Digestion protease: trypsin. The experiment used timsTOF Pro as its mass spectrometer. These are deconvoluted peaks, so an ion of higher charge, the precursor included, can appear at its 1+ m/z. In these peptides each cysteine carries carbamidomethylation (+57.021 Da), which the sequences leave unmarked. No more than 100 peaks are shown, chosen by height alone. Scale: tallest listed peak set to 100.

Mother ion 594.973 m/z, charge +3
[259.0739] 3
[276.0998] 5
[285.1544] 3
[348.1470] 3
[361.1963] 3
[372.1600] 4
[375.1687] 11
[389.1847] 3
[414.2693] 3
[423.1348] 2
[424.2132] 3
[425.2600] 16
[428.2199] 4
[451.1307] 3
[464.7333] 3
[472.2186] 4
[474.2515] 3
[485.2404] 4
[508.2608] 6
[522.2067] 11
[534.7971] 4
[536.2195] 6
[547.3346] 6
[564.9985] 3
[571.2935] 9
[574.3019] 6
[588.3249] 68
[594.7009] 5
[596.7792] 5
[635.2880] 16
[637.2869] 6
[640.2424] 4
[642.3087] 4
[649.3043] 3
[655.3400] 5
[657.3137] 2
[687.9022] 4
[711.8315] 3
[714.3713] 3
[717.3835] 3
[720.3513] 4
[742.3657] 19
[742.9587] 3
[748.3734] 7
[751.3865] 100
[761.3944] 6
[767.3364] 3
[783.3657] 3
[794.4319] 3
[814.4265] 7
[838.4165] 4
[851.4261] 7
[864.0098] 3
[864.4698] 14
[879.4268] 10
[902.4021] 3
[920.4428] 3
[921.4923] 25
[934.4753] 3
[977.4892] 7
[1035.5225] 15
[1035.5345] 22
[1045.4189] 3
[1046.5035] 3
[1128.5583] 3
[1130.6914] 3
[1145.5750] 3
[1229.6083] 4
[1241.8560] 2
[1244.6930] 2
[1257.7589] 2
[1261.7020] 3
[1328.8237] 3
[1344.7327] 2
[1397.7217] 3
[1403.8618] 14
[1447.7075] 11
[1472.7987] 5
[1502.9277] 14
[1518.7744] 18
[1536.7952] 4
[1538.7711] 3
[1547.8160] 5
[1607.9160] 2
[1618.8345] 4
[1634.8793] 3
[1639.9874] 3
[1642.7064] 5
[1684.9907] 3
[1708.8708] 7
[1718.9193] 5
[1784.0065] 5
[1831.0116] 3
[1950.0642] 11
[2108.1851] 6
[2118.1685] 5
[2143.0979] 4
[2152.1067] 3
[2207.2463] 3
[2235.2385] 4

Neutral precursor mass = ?
By the relation M = (m/z − 1.00728) × 3, M is 1781.897 Da.

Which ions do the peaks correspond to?
y3 = 425.2600 | y4 = 588.3249 | y5 = 751.3865 | y6 = 864.4698 | y7 = 921.4923 | y8 = 1035.5345 | y10 = 1261.7020 | y12 = 1536.7952 | b3 = 375.1687 | b4 = 522.2067 | b5 = 635.2880 | b6 = 748.3734 | y4-NH3 = 571.2935 | y11-CH4SO = 1344.7327 | y12-CH4SO = 1472.7987 | b8-NH3 = 902.4021 | int M(ox)Q = 276.0998 | int LNG = 285.1544 | int QM(ox)L = 389.1847 | int M(ox)QM(ox) = 423.1348 | int M(ox)QM(ox)L = 536.2195

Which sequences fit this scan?
VM(ox)QM(ox)LLNGLYYIHR [very high]

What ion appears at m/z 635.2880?
The ion b5 gives the peak at m/z 635.2880; it corresponds to the first 5 residues (VMQML), charge 1+.

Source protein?
Cyclin-dependent kinase 9 (Cdk9, Q99J95), residues 129 to 142.

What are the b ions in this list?
b3, b4, b5 and b6.

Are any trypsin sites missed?
No, none.